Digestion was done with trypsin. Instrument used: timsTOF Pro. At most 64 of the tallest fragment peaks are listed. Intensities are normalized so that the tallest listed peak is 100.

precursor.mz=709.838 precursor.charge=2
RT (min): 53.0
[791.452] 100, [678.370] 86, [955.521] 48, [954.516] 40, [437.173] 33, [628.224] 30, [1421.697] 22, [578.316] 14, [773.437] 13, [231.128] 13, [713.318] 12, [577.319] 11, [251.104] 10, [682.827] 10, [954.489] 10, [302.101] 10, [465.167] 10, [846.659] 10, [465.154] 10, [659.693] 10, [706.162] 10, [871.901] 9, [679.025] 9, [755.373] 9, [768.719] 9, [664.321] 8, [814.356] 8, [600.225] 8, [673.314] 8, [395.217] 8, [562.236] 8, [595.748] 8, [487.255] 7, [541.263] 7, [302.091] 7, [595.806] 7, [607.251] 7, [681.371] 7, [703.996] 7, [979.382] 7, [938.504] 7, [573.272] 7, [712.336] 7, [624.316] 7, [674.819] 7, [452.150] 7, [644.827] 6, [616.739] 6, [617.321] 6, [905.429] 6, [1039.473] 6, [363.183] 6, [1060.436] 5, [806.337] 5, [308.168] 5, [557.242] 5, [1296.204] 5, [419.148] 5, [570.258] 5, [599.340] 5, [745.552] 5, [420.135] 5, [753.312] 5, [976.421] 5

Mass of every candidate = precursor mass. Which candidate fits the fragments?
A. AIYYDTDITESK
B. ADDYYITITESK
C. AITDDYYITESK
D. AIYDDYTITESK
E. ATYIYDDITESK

Candidate B. A count of matched b and y ions gives 2 for A, 8 for B, 2 for C, 3 for D and 2 for E.

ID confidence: firm
Peak annotations: 302.101: b3; 363.183: y3; 465.167: b4; 541.263: int(YYIT); 577.319: y5; 628.224: b5; 678.370: y6; 773.437: y7-H2O; 791.452: y7; 954.516: y8; 955.521: y8 isotope